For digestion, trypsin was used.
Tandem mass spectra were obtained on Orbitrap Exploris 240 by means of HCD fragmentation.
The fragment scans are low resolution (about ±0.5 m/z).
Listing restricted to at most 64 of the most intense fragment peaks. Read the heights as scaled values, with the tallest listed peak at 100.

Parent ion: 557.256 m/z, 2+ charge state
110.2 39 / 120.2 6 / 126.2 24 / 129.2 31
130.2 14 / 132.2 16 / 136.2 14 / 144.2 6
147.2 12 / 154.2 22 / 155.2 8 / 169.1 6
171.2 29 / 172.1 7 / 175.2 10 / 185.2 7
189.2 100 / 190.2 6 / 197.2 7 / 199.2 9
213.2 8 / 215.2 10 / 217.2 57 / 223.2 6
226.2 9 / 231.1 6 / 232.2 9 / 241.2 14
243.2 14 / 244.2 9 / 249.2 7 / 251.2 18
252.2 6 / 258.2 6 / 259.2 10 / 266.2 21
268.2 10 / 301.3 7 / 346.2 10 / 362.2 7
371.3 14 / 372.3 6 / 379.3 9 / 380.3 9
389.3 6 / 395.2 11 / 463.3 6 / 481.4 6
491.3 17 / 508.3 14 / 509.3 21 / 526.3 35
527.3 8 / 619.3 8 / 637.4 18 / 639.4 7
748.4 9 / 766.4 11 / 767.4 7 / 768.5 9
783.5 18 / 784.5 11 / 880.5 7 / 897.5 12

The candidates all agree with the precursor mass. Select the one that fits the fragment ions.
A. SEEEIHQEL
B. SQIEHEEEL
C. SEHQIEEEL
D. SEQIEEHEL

SEEEIHQEL, listed as A. The matched b and y ions number 9 for A, 3 for B, 6 for C and 5 for D.

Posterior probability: 99%
Fragment annotation: 110.2 imm(H); 132.2 y1; 189.2 a2; 199.2 b2-H2O; 217.2 b2; 243.2 y2-H2O; 346.2 b3; 371.3 y3-H2O; 389.3 y3; 508.3 y4-H2O; 509.3 y4-NH3; 526.3 y4; 527.3 y4 13C; 639.4 y5; 768.5 y6; 880.5 y7-NH3; 897.5 y7